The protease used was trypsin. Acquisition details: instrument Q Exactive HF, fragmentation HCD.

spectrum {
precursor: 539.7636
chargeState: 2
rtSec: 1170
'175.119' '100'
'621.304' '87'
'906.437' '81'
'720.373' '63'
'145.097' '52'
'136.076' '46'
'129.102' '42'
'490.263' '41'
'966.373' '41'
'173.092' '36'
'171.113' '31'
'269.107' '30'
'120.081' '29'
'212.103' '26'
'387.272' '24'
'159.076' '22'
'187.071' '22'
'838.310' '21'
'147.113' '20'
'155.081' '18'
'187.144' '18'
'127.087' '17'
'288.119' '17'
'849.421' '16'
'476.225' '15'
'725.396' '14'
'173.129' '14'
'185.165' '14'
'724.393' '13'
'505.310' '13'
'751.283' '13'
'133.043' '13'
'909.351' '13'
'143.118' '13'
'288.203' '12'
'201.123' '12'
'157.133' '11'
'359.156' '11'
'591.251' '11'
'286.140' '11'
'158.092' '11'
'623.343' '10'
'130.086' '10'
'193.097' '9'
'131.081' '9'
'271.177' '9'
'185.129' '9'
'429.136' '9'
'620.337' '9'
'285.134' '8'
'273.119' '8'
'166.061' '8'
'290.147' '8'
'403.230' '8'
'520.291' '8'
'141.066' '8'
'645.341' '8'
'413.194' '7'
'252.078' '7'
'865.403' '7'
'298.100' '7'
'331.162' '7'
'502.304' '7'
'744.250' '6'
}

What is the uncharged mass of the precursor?
1077.513 Da, the result of (m/z minus 1.00728) times 2.

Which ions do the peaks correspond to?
{"y1": 175.119, "y5": 621.304, "y8": 906.437, "y6": 720.373, "a2": 145.097, "y4": 490.263, "b2": 173.092, "b3-H2O": 212.103, "int(TG)": 159.076, "int(GE)": 187.071, "b2-H2O": 155.081, "int(TGE)": 288.119, "y7": 849.421, "int(SI-CO)": 173.129, "int(SI)": 201.123, "b4": 359.156, "int(GEV)": 286.140, "y1-NH3": 158.092, "int(TG-CO)": 131.081, "y2-NH3": 273.119, "y2": 290.147, "y3": 403.230, "int(TG-H2O)": 141.066, "a4": 331.162}

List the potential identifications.
ATGEVMSIDR [very high, 99%]